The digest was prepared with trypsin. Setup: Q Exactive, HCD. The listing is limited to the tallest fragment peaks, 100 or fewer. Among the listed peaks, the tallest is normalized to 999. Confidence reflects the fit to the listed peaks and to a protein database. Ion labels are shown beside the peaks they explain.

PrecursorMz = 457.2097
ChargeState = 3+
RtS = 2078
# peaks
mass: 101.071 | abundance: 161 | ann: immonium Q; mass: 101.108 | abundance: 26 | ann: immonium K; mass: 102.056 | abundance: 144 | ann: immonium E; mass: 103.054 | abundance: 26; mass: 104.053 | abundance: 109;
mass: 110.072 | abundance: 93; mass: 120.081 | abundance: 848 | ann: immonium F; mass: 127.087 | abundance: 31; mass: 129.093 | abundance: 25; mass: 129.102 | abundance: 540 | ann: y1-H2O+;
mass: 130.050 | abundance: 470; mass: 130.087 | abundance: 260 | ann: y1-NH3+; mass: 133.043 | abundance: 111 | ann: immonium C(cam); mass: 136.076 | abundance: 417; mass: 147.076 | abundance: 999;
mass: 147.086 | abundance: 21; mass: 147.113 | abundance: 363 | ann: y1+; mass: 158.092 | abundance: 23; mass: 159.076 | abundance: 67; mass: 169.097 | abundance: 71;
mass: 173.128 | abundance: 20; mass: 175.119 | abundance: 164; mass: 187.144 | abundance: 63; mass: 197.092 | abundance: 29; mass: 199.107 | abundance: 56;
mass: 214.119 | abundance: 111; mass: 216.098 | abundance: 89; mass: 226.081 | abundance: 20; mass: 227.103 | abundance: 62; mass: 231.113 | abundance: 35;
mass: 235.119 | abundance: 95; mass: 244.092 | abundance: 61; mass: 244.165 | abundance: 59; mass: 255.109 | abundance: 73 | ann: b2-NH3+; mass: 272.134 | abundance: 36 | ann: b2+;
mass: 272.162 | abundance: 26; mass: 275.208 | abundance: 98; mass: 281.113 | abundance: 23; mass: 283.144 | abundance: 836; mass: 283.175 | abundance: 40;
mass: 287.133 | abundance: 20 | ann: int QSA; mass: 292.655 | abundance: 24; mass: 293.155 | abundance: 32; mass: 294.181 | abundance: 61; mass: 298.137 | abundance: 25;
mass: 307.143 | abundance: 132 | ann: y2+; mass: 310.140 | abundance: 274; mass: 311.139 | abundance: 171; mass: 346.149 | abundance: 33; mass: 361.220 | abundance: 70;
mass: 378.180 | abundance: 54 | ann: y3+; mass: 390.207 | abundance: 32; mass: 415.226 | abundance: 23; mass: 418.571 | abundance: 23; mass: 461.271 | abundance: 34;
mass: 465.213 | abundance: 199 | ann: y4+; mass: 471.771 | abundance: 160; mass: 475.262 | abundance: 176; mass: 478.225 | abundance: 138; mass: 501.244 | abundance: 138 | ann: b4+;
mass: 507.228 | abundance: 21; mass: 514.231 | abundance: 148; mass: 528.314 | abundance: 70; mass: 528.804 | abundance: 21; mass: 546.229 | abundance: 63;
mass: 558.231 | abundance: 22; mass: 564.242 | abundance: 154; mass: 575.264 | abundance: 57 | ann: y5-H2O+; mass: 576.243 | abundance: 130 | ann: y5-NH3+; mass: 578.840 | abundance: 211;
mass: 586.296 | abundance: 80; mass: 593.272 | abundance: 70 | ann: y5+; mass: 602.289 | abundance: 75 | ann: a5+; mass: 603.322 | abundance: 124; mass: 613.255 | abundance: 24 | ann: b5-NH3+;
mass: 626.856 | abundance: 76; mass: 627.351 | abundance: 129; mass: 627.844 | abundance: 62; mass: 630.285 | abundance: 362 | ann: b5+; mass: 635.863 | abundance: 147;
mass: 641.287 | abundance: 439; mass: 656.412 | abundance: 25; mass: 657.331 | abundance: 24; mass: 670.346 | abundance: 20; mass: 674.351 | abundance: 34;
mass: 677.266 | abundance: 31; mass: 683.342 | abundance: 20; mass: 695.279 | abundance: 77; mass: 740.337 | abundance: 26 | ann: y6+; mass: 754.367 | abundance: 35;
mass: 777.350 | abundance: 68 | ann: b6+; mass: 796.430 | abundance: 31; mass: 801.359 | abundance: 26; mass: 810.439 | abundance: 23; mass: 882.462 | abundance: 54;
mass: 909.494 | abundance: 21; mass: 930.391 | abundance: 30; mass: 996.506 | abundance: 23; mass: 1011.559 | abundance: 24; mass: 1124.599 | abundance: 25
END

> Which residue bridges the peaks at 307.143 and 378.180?
The residue mass of alanine (A) is 71.037, which matches the gap of 71.037.

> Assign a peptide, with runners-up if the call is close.
DRTQEFQSAC(+57.02)K - 99%
Likely interfering peptide: HPEAEMAQNSVR (3+), giving y1+ at 175.12; b2+ at 235.12; y3+ at 361.22; y4+ at 475.26; b5+ at 564.24; y5+ at 603.32; b6+ at 695.28